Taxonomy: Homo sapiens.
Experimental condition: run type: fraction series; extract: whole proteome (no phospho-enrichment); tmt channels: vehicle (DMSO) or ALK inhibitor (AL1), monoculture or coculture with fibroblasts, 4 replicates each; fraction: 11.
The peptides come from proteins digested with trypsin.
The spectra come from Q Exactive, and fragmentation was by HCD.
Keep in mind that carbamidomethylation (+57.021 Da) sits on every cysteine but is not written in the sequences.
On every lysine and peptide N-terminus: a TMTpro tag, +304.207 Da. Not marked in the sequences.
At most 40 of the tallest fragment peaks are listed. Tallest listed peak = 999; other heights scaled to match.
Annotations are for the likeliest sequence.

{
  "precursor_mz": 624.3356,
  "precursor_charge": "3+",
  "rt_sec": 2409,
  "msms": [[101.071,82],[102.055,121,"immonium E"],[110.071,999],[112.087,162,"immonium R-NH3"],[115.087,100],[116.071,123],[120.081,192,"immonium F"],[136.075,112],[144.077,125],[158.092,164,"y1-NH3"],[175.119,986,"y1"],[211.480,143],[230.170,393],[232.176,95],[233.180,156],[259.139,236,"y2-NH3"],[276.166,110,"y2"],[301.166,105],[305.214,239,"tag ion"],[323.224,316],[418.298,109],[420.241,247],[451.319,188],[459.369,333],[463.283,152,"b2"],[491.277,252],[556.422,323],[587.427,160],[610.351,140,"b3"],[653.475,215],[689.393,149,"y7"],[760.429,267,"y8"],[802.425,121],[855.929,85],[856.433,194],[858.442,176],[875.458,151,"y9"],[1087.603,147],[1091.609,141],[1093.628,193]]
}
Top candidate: SAFTERDAGSGLVTR (confidence 99%)
PTMs: only the fixed ones | Molecular formula: C73[13C]7H132N22[15N]2O27 | Mass error: -1.0 ppm | Matched intensity: 35% | Cleavages seen: 7 of 14 | From protein: Chitobiosyldiphosphodolichol beta-mannosyltransferase (ALG1, Q9BT22)